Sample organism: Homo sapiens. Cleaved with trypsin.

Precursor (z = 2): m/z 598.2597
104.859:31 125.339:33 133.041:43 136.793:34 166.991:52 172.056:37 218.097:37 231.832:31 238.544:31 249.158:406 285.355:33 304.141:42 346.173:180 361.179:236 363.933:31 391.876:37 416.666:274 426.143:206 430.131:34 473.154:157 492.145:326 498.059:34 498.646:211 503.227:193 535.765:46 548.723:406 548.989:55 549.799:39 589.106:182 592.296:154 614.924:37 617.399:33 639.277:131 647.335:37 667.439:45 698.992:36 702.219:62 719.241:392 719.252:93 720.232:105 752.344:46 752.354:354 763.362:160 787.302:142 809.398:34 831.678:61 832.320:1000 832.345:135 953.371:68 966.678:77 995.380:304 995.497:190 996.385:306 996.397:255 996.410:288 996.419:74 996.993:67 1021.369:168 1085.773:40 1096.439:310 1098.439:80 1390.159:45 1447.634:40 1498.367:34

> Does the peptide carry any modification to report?
Yes, the peptide has phosphorylation on Y6.

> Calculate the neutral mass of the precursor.
Result 1194.505 Da; calc: (m/z − 1.00728) × 2.

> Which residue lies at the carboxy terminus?
R (arginine).

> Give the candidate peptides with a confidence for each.
- VTYIDY[Phospho]EGR, 0.95

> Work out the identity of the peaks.
346.173 b3-H2O, 361.179 y3, 416.666 y6++, 548.723 y8++, 592.296 b5, 702.219 y5-NH3, 719.241 y5, 832.320 y6, 995.380 y7, 996.385 y7 13C, 1096.439 y8

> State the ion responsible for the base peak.
m/z 832.320 represents y6, namely the last 6 residues (IDYEGR), charge 1+.

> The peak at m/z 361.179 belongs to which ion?
It is y3 at m/z 361.179: the last 3 residues (EGR), charge 1+.